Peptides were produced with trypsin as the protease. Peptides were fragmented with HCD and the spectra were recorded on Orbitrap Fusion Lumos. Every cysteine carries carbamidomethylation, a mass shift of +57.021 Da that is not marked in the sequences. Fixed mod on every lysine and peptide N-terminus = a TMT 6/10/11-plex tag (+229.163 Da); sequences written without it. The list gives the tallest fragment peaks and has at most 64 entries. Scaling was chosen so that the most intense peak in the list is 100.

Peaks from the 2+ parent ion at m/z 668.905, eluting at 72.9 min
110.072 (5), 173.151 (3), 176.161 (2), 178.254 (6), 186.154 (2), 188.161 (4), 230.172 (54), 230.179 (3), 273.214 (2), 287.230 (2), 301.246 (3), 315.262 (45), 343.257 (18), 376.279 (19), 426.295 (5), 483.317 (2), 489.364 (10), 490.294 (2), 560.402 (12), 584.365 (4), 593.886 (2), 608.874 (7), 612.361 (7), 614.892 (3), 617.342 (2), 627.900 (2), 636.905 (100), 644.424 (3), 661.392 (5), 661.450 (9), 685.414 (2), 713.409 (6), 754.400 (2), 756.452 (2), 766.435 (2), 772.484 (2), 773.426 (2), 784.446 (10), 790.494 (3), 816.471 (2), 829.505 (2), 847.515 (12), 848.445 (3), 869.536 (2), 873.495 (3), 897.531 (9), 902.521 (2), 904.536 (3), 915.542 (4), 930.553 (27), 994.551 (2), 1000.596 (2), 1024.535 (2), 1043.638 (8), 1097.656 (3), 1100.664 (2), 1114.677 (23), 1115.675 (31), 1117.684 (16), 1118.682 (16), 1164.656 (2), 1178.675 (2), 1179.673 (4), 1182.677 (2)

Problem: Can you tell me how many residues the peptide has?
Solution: 8 amino acid residues.

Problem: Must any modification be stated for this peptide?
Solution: Yes, it is modified: oxidation on M2.

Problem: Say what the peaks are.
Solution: 376.279 y1, 489.364 y2, 560.402 y3, 661.450 y4, 790.494 y5, 847.515 y6, 994.551 y7, 343.257 b1, 490.294 b2, 848.445 b6, 644.424 y4-17, 772.484 y5-18, 829.505 y6-18, 930.553 y7-64, 426.295 b2-64, 483.317 b3-64, 612.361 b4-64, 713.409 b5-64, 784.446 b6-64, 897.531 b7-64, 315.262 a1, 636.905 precursor-64^2, 230.172 cleaved tag

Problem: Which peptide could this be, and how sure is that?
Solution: IM(ox)GETALK
Estimated probability: 0.99

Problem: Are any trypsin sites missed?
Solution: None were missed.

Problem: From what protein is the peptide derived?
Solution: Beta-ketoacyl-[acyl-carrier-protein] synthase III (fabH, B8FRS6), residues 228 to 235.